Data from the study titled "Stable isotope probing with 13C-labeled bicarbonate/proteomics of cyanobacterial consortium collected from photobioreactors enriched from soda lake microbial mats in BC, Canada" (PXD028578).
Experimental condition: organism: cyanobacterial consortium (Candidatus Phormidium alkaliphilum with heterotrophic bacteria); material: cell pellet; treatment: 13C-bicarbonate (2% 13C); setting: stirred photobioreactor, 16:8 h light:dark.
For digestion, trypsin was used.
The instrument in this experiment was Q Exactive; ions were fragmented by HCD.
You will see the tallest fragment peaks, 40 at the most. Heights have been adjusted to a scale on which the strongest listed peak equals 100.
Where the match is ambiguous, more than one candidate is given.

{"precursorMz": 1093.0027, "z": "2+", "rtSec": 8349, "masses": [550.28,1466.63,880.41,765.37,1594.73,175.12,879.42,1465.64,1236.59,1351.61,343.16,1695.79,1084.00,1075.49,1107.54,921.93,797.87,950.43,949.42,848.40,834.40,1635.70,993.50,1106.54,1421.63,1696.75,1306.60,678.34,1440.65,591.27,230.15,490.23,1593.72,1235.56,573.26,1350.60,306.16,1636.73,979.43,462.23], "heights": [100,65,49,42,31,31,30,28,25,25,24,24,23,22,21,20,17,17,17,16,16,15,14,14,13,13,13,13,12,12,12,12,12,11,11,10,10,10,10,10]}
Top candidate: GGLDFTKDDENIN(deam)SQPFMR - 65%; alternatively GGLDFTKDDEN(deam)INSQPFMR - 20%
Localization is not certain.
Peak assignments (first sequence): 175.12 is y1 | 306.16 is y2 | 550.28 is y4 | 678.34 is y5 | 765.37 is y6 | 880.41 is y7 | 1107.54 is y9 | 1236.59 is y10 | 1351.61 is y11 | 1466.63 is y12 | 1594.73 is y13 | 797.87 is y13++ | 1695.79 is y14 | 848.40 is y14++ | 921.93 is y15++ | 979.43 is y16++ | 343.16 is b4 | 490.23 is b5 | 591.27 is b6 | 834.40 is b8 | 949.42 is b9 | 1635.70 is b15 | 573.26 is b6-H2O | 462.23 is a5 | 1084.00 is precursor-H2O++ | 230.15 is TK internal | 950.43 is b9 isotope